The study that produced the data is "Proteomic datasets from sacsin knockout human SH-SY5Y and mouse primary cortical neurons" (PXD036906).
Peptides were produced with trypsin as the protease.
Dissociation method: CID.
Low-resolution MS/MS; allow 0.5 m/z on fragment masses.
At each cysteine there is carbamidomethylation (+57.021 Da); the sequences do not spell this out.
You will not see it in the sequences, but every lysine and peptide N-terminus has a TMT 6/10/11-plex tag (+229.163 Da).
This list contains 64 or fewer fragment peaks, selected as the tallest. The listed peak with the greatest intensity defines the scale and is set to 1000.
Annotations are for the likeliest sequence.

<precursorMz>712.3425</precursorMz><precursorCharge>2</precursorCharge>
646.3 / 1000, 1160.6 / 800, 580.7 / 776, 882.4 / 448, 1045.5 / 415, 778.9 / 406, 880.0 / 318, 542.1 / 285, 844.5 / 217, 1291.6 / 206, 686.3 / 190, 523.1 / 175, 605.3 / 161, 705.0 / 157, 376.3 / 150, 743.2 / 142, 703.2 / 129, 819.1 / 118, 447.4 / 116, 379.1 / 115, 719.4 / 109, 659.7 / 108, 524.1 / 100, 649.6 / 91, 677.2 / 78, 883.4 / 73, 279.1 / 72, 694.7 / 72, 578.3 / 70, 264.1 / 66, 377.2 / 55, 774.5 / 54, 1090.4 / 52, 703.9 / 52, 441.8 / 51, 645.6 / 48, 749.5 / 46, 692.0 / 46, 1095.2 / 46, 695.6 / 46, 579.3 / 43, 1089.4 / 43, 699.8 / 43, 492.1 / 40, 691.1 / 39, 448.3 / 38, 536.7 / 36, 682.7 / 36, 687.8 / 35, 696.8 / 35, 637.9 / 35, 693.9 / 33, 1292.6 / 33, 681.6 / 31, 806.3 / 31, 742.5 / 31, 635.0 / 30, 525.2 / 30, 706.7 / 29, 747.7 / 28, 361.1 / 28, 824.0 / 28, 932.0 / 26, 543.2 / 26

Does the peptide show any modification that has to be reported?
No, nothing to report.

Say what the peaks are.
y2 +MN 264.1
y3 +D 379.1
y4 +Y 542.1
y5 +Y 705.0
y6 +N 819.1
b2 +VY 492.1
b3 +I 605.3
b4 +N 719.4
b5 +Y 882.4
b6 +Y 1045.5
b7 +D 1160.6
b8 +M 1291.6
y3-H2O 361.1
precursor-H2O 2+ 703.2
y4 iso1 543.2
b5 iso1 883.4
b8 iso1 1292.6

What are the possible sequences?
  VYINYYDMN: 99%

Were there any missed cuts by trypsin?
No missed cleavages.

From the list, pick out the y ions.
y2, y3, y4, y5 and y6.